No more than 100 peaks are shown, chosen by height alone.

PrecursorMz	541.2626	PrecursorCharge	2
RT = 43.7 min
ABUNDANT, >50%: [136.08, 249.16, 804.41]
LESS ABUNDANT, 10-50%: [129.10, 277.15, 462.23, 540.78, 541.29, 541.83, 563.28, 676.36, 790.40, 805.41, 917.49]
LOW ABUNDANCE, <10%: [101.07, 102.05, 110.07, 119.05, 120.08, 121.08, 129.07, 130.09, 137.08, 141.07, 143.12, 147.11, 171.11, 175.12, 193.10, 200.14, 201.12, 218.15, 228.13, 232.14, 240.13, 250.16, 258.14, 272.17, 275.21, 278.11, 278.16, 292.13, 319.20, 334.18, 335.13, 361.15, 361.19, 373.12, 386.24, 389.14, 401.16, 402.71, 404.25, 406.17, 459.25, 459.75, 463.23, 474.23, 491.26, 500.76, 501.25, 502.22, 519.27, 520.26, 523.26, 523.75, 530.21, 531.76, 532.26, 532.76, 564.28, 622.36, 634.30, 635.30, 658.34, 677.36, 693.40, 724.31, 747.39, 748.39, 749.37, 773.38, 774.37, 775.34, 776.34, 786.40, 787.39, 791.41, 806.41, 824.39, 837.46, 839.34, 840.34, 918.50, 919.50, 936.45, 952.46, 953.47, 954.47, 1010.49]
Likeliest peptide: AGYNLTTEGR
Probability correct: 90%
Mods: none | Error: -8.6 ppm | Cleavages seen: 8 of 9 | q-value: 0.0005
Peak identities: y1 175.12, y2 232.14, y4 462.23, y5 563.28, y6 676.36, y7 790.40, y8 953.47, y9 1010.49, b2 129.07, b3 292.13, b4 406.17, y7-NH3 773.38, y8-NH3 936.45, b4-NH3 389.14, a2 101.07, prec-H2O(2+) 532.26, prec-NH3(2+) 532.76, internal NL-CO 200.14, internal NL 228.13, internal YN 278.11, internal GYN 335.13, imm. E 102.05, imm. Y 136.08, imm. Y iso1 137.08, y4 iso1 463.23, y5 iso1 564.28, y6 iso1 677.36, y7 iso1 791.41, y8 iso1 954.47
Looks chimeric with: YLGLDDEKK, charge 2, m/z 540.78; its peaks: y1 147.11, y2 275.21, b2 277.15, b3 334.18, y3 404.25, y5 634.30, y6 747.39, y7 804.41, y8 917.49

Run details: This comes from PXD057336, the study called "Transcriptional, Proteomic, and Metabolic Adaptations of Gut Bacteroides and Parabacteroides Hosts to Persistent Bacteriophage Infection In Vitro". The sample was digested using trypsin. Precursors were fragmented using HCD; instrument: Orbitrap Exploris 480.